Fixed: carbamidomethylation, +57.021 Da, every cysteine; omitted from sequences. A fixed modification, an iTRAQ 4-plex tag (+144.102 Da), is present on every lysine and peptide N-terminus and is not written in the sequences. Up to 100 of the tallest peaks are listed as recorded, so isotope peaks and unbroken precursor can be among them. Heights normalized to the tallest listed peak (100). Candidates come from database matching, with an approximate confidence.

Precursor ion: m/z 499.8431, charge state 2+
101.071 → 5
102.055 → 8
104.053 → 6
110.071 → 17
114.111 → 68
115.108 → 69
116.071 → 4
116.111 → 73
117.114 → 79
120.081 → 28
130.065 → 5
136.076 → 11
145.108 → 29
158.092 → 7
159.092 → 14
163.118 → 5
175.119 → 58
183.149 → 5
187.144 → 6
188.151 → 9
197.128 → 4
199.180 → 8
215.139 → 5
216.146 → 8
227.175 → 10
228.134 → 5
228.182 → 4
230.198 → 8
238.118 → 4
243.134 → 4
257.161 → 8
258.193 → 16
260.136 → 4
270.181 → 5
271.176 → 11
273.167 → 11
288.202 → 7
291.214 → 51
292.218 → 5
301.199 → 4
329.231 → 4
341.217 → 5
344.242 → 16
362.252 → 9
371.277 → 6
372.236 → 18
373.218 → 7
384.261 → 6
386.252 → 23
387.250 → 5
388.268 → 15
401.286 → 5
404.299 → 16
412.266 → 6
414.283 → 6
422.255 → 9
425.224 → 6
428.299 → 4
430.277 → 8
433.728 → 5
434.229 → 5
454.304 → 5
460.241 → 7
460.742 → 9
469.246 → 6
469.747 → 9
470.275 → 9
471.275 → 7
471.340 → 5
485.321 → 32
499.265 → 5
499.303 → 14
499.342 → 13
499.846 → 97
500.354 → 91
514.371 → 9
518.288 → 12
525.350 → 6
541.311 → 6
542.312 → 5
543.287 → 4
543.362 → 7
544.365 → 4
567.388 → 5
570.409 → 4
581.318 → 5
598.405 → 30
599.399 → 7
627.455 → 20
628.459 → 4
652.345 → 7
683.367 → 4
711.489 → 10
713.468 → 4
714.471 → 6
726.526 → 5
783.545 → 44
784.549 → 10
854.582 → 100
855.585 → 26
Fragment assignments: 499.846 [prec^2+]; 117.114 [tag reporter]; 116.111 [tag reporter]; 115.108 [tag reporter]; 114.111 [tag reporter]; 175.119 [y1]; 783.545 [y7]; 485.321 [b4]; 598.405 [b5]; 145.108 [intact tag]; 627.455 [y5]; 372.236 [b3]; 344.242 [a3]; 273.167 [b2]; 271.176 [y2-NH3]; 711.489 [b6]; 784.549 [y7 isotope]; 188.151 [a1]; 514.371 [y4]; 216.146 [b1]; 158.092 [y1-NH3]; 288.202 [y2]; 384.261 [y3-NH3]; 401.286 [y3]; 726.526 [y6]; 270.181 [int GVL]; 570.409 [a5]; 628.459 [y5 isotope]
Top hit: AGVLLLLR, probability 99%
Mods: only the fixed ones | Elemental formula: C44[13C]3H87N12[15N]O10 | Precursor mass error: -5.3 ppm | Share of listed intensity explained: 49% | Backbone bonds with an ion: 7 of 7 | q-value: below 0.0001 | Source protein: Thioredoxin domain-containing protein 16 (Txndc16, Q7TN22) | Residues: 302-309 | Taxon: Mus musculus

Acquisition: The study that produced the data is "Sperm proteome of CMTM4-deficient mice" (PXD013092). The sample material stems from Mus musculus. The sample: material: sperm; itraq mix: Cmtm4 knockout and wild type. Digested with trypsin. Instrument of acquisition: Q Exactive.